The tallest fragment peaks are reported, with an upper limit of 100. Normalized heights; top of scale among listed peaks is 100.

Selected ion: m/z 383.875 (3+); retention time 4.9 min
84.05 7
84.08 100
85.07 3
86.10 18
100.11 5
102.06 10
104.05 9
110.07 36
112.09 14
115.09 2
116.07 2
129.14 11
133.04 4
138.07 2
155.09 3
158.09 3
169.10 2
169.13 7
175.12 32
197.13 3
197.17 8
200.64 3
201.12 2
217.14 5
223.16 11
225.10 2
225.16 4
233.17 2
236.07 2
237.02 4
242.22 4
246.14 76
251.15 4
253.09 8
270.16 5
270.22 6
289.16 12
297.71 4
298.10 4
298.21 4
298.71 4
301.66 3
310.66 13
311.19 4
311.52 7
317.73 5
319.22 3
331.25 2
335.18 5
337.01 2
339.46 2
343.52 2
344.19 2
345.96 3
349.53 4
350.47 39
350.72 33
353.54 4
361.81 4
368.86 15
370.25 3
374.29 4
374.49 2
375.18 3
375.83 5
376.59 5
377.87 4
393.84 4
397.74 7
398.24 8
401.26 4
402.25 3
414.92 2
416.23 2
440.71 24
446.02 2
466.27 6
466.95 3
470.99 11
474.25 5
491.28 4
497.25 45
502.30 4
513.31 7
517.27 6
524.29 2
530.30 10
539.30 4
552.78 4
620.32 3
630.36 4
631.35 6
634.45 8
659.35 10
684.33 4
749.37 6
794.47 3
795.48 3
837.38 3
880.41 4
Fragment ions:
175.12  y1
331.25  y2
491.28  y3
246.14  y3++
620.32  y4
310.66  y4++
749.37  y5
375.18  y5++
880.41  y6
440.71  y6++
497.25  y7++
270.22  b2
401.26  b3
530.30  b4
659.35  b5
158.09  y1-NH3
474.25  y3-NH3
301.66  y4-H2O++
129.14  a1
242.22  a2
631.35  a5
377.87  prec-H2O+++
84.05  imm. E-H2O
86.10  imm. L/I
102.06  imm. E
104.05  imm. M
112.09  imm. R-NH3
133.04  imm. C(cam)
Assignment: K(me2)LMEEC(cam)K(me2)R
Chance of being right: 90%
Monoisotopic mass: 1148.6046 Da | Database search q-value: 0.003 | Species: Mus musculus | Order not fixed by the main ion series: none

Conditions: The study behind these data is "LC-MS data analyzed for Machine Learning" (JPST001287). Biological source: Mus musculus. The sample: strain: C57BL/6; material: liver; health: healthy adult male; extract: tryptic and Lys-C peptides; mix: light and heavy dimethyl-labelled liver digest 1:1. Proteolysis: trypsin. MS/MS acquired on Q Exactive.